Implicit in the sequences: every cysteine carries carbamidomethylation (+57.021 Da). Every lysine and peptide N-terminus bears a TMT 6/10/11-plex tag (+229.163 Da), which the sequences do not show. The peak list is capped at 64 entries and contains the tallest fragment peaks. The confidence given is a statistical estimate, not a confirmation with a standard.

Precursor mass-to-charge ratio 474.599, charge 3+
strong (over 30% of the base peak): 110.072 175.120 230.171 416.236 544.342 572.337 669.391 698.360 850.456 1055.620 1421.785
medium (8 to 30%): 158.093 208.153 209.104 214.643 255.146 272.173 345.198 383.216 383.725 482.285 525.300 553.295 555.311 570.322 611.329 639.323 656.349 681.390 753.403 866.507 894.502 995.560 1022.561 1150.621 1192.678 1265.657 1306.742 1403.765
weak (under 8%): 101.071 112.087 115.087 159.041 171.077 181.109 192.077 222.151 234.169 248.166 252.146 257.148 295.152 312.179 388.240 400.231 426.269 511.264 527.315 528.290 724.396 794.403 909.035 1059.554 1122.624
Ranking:
1. RGEPPQQQPR - 0.99
Modified residues: only the fixed ones; Calculated mass: 1420.7738 Da; Intensity explained: 51%; Bonds covered: 8 of 9; Precursor neutral mass: 1420.775 Da
Fragment assignments:
* 175.120 = y1+
* 272.173 = y2+
* 400.231 = y3+
* 528.290 = y4+
* 656.349 = y5+
* 753.403 = y6+
* 850.456 = y7+
* 222.151 = b2++
* 572.337 = b3+
* 669.391 = b4+
* 383.725 = b5++
* 894.502 = b6+
* 1022.561 = b7+
* 1150.621 = b8+
* 158.093 = y1-NH3+
* 255.146 = y2-NH3+
* 511.264 = y4-NH3+
* 639.323 = y5-NH3+
* 426.269 = b2-NH3+
* 555.311 = b3-NH3+
* 544.342 = a3+
* 866.507 = a6+
* 1122.624 = a8+
* 1421.785 = prec+
* 101.071 = imm. Q
* 112.087 = imm. R-NH3
* 230.171 = cleaved tag

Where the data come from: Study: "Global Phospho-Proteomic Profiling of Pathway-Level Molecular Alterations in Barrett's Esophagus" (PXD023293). Material from Homo sapiens was analysed. Sample conditions: material: esophageal biopsy; multiplexed: Barrett's esophagus, paired adjacent normal and non-Barrett's control biopsies. Digestion enzyme: trypsin. The instrument was Q Exactive HF-X. These are deconvoluted peaks, so an ion of higher charge, the precursor included, can appear at its 1+ m/z.